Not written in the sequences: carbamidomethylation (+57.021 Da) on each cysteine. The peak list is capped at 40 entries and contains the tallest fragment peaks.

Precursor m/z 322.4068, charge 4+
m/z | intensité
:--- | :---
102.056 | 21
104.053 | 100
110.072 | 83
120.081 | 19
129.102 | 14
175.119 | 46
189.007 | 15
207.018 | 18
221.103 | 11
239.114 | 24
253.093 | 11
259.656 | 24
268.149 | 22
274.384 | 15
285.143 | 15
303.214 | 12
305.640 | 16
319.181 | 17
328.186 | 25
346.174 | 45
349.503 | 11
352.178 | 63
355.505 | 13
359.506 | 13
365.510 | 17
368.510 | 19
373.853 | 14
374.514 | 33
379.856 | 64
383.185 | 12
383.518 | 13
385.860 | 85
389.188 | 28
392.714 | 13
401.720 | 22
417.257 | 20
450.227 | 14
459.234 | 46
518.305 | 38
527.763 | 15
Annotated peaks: immonium M = 104.053; immonium H = 110.072; immonium F = 120.081; y1 = 175.119; TH-H2O internal = 221.103; TH internal = 239.114; HD internal = 253.093; y4++ = 259.656; y6+++ = 268.149; y2 = 303.214; y5-H2O++ = 319.181; y5++ = 328.186; y8+++ = 352.178; y9+++ = 385.860; y6-H2O++ = 392.714; y6++ = 401.720; y3 = 417.257; y7-H2O++ = 450.227; y7++ = 459.234; y4 = 518.305; y8++ = 527.763
Top hit: MTHDFHTNKR 0.99
PTMs: none
Molecular formula: C54H83N19O16S
Intensity explained: 64%
Cleavages seen: 9 of 9

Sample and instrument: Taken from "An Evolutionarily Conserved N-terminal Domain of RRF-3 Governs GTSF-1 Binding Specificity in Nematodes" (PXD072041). The study covers Caenorhabditis briggsae and Pristionchus pacificus. Sample details: material: whole animals (gravid adults); genotype: wild type; treatment: IgG control (rabbit IgG); time: adult; extract: immunoprecipitation. The digest was prepared with trypsin. For these measurements the instrument was Q Exactive Plus and fragmentation was done by HCD.